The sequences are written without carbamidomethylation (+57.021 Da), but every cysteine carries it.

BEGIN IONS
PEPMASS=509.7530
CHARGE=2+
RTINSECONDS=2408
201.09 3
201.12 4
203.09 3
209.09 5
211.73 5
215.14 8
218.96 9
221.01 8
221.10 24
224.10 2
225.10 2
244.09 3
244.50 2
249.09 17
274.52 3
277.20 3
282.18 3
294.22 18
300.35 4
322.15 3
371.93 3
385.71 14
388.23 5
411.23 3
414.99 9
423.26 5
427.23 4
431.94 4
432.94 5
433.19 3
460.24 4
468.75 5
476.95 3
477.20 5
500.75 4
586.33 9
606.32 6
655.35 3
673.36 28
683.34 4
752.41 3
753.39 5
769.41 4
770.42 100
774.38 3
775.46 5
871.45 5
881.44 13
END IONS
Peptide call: M[Oxidation]TPSYEIR[Label:13C(6)]
Confidence in the match: very high, 99%
Calculated mass: 1017.4897 Da
Intensity explained: 62%
Protein: ATP-dependent RNA helicase A (DHX9, Q08211)
Residues: 17-24
Residues whose order the peaks leave open: M1-T2, I7-R8
Peak assignments:
| m/z | ion |
|---|---|
| 221.10 | a2 |
| 249.09 | b2 |
| 277.20 | y2-NH3 |
| 294.22 | y2 |
| 385.71 | y6++ |
| 423.26 | y3 |
| 427.23 | y7-H2O++ |
| 477.20 | internal-PSYE |
| 500.75 | parent-H2O++ |
| 586.33 | y4 |
| 655.35 | y5-H2O |
| 673.36 | y5 |
| 752.41 | y6-H2O |
| 753.39 | y6-NH3 |
| 770.42 | y6 |

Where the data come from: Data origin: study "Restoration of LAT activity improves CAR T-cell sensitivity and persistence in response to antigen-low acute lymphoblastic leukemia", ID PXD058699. The material is from Homo sapiens. Sample conditions: strain: Jurkat (CD22BBz CAR clone) co-incubated with NALM6; material: cells; time: 15 min co-incubation; extract: phosphopeptides (TiO2 and Fe-NTA enrichment); fraction: high pH fraction 11. Proteolytic enzyme: trypsin. Instrument: Q Exactive HF-X (fragmentation by HCD).